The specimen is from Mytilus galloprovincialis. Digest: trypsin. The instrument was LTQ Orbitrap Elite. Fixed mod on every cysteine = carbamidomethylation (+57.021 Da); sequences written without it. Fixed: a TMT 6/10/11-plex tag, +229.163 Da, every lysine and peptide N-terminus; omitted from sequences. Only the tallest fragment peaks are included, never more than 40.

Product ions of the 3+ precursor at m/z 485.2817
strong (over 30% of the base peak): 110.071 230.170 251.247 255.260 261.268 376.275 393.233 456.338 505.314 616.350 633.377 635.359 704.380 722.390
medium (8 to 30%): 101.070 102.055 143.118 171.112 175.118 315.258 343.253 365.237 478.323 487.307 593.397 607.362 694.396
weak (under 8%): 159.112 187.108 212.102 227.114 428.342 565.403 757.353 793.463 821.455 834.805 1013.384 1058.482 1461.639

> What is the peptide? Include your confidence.
#1 YLESVQEK	very strong, 99%

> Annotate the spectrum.
- Imm-Q, 101.07
- Imm-E, 102.06
- internal-SV-CO, 159.11
- internal-SV, 187.11
- cleaved tag, 230.17
- a1, 365.24
- y1, 376.28
- b1, 393.23
- a2, 478.32
- y2-H2O, 487.31
- y2, 505.31
- a3, 607.36
- y3-NH3, 616.35
- y3, 633.38
- b3, 635.36
- a4, 694.40
- b4-H2O, 704.38
- b4, 722.39
- a5, 793.46
- b5, 821.46

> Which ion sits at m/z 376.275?
Ion: y1. m/z: 376.275. Corresponds to the last residue (K), charge 1+.

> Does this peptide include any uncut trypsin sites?
Missed cleavages: none.